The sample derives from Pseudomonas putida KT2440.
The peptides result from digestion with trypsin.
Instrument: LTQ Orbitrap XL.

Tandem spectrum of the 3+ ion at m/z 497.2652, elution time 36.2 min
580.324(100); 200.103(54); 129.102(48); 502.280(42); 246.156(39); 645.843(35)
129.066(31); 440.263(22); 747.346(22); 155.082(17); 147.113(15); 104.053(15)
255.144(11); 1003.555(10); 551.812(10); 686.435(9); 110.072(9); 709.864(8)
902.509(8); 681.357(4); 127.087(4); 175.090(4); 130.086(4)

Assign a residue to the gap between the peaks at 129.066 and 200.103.
For a gap of 71.037, the match is alanine (A), with residue mass 71.037.

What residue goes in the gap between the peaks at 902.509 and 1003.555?
Observed difference: 101.046. Matching residue: threonine (T). Residue mass: 101.048.

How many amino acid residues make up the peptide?
The peptide is 15 residues long.

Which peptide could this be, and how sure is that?
AGAMGVTTDGRPTKK, probability 99%

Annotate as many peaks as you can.
ion	m/z
y1+	147.11
y6+	686.44
y8+	902.51
y9+	1003.56
y9++	502.28
y10++	551.81
y11++	580.32
y12++	645.84
y13++	681.36
y14++	709.86
b2+	129.07
b3+	200.10
y1-H2O+	129.10
y1-NH3+	130.09
imm M	104.05

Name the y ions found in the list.
y1, y6, y8, y9, y10, y11, y12, y13 and y14.